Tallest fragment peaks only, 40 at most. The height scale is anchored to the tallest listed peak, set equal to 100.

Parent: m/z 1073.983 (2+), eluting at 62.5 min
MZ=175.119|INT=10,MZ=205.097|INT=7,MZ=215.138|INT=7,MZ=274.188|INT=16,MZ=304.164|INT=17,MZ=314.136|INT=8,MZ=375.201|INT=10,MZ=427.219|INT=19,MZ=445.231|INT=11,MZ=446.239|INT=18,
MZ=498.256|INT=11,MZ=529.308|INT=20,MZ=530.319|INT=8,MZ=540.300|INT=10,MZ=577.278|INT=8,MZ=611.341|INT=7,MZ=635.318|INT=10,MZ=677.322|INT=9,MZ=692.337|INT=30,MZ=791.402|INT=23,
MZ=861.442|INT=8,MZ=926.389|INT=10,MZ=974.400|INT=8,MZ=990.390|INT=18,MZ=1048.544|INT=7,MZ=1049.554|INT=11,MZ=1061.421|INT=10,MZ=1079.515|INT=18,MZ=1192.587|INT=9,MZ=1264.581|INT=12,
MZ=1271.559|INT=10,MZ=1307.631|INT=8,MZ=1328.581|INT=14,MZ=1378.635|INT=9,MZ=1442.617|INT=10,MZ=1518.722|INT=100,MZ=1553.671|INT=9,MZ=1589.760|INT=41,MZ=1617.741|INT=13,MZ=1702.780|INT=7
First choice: GFVAAMQNGPLAGYEM(+15.99)DTMK
Reliability: toss-up
Competing matches: GFVAAMQNGPLAGYEMDTM(+15.99)K (long shot)
Positional isomers that this scan does not fully resolve.
Fragment matches (top candidate):
b5	446.239
y8	990.390
b3	304.164
y12	1328.581
y12-CH4SO	1264.581
y8-CH4SO	926.389
y11	1271.559
y9	1061.421
b4	375.201
y13	1442.617
b6	577.278
b2	205.097

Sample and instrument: Biological source: Maribacter sp. MAR_2009_72. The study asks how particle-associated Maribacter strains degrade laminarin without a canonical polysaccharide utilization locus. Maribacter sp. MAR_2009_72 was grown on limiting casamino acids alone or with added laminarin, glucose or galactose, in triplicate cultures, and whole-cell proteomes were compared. Recorded for this sample: strain: MAR_2009_72 (DSM 29384); material: cells; medium: HaHa_100V with 0.3 g/L casamino acids; treatment: galactose; dose: 2 g/L; time: harvest at OD600 0.25. Protein digestion was performed with trypsin. For these measurements the instrument was Q Exactive HF and fragmentation was done by HCD.